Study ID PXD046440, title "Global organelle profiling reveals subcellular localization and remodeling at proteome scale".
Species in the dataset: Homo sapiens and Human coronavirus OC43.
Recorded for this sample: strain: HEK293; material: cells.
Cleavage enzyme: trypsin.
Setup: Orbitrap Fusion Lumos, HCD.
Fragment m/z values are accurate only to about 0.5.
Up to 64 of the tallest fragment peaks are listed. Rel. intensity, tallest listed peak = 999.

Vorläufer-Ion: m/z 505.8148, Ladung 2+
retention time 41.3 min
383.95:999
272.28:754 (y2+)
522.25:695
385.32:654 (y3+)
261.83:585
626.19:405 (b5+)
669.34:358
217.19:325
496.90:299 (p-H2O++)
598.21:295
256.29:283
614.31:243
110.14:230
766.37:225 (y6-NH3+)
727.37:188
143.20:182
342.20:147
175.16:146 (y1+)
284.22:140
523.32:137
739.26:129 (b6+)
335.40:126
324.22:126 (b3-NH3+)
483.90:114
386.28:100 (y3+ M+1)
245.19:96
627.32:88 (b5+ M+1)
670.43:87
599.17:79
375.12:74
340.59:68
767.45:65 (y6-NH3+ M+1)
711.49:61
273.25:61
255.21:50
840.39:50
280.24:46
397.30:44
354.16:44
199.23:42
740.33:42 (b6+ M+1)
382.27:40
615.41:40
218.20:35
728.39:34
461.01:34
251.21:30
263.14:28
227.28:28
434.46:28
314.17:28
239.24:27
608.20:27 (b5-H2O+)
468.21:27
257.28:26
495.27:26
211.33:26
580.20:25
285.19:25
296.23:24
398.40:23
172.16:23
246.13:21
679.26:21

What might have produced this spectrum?
RALRELPR (strong)